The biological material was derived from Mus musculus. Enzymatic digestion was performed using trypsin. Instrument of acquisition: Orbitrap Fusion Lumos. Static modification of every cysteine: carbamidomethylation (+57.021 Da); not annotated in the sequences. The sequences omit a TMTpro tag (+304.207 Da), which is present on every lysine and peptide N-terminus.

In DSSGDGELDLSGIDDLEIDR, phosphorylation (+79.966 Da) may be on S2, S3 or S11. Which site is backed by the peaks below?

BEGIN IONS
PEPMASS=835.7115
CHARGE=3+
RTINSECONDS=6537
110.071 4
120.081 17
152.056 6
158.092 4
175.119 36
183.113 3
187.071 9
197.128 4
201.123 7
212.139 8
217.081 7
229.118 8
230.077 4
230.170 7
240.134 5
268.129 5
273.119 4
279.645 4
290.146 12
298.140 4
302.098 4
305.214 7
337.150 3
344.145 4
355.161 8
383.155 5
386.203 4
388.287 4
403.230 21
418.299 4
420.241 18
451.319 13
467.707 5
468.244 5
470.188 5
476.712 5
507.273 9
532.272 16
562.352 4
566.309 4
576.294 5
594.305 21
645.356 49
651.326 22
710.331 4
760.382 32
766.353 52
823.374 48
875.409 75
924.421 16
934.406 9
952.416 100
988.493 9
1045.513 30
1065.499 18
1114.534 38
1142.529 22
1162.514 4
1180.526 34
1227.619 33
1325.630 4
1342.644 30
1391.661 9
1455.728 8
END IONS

The answer is S11, corresponding to DSSGDGELDLS[Phospho]GIDDLEIDR. Agreement with b5 at 766.353, b6 at 823.374 and b7 at 952.416 is found for S11 but not for S3. Ion evidence (b5 at 766.353, b6 at 823.374 and b7 at 952.416) fits S11, not S2.

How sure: high
Interpreted peaks: 158.09 is y1-NH3, 175.12 is y1, 187.07 is int(GE), 201.12 is int(LD-CO), 229.12 is int(LD), 230.08 is int(GDG), 273.12 is y2-NH3, 290.15 is y2, 302.10 is int(DGE), 305.21 is cleaved tag, 344.15 is int(IDD), 386.20 is y3-NH3, 403.23 is y3, 420.24 is b1, 507.27 is b2, 532.27 is y4, 566.31 is a3, 576.29 is b3-H2O, 594.31 is b3, 645.36 is y5, 651.33 is b4, 760.38 is y6, 766.35 is b5, 823.37 is b6, 875.41 is y7, 924.42 is a7, 934.41 is b7-H2O, 952.42 is b7, 988.49 is y8, 1045.51 is y9, 1065.50 is b8, 1114.53 is y10-H3PO4, 1162.51 is b9-H2O, 1180.53 is b9, 1227.62 is y11-H3PO4, 1342.64 is y12-H3PO4, 1455.73 is y13-H3PO4